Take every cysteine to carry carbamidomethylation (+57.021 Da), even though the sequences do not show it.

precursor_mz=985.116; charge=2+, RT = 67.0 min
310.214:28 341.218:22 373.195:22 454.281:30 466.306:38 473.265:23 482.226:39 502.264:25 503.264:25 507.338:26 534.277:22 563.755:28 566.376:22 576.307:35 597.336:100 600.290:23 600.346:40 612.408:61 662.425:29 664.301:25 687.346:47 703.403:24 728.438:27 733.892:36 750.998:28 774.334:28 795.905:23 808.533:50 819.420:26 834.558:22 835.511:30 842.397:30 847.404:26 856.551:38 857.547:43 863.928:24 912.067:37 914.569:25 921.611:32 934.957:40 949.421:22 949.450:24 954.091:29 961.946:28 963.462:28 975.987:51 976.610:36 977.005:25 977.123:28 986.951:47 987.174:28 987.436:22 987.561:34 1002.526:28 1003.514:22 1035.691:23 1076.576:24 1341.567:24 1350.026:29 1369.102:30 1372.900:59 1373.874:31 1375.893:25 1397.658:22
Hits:
  KENPKPQLLLPVPLVGVK, 90%
Calculated monoisotopic mass: 1968.2136 Da
Matched intensity: 27%
Cleavages seen: 7 of 17
Identified fragments: 612.41 is y6, 808.53 is y8, 921.61 is y9, 1372.90 is y13, 751.00 is y14++, 856.55 is y16++, 597.34 is b5, 912.07 is b17++, 976.61 is p-NH3++, 310.21 is int(LPV), 466.31 is int(PLVGV), 662.43 is int(PQLLLP)

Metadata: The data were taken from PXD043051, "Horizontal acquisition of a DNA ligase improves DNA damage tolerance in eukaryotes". The sample was obtained from Adineta vaga. The sample: material: whole animal soluble protein extract. Proteins were digested with trypsin. Source instrument: timsTOF Pro.